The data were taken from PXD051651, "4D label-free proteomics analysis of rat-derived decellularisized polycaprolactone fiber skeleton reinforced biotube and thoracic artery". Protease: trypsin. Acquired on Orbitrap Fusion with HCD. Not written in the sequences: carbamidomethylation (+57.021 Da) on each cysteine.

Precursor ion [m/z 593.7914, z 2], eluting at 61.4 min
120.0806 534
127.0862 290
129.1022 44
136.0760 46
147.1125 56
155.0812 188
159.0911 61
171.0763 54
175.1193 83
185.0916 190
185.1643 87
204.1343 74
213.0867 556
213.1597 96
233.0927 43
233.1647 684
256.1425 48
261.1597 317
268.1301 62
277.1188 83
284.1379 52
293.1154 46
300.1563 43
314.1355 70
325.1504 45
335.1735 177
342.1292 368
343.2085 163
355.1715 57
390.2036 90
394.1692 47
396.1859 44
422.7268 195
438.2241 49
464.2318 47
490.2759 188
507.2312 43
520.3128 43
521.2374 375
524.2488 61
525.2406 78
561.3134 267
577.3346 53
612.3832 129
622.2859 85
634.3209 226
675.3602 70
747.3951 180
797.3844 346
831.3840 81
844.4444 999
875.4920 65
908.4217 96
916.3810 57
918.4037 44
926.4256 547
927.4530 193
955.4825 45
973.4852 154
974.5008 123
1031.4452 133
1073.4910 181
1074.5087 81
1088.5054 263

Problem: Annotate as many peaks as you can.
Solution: 147.1125: y1; 204.1343: y2; 335.1735: y3; 521.2374: y5; 634.3209: y6; 797.3844: y7; 926.4256: y8; 1073.4910: y9; 261.1597: b2; 390.2036: b3; 129.1022: y1-H2O; 908.4217: y8-H2O; 233.1647: a2; 300.1563: int IGE; 120.0806: F immonium; 136.0760: Y immonium

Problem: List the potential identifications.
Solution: LFEYIGEMGK (99%)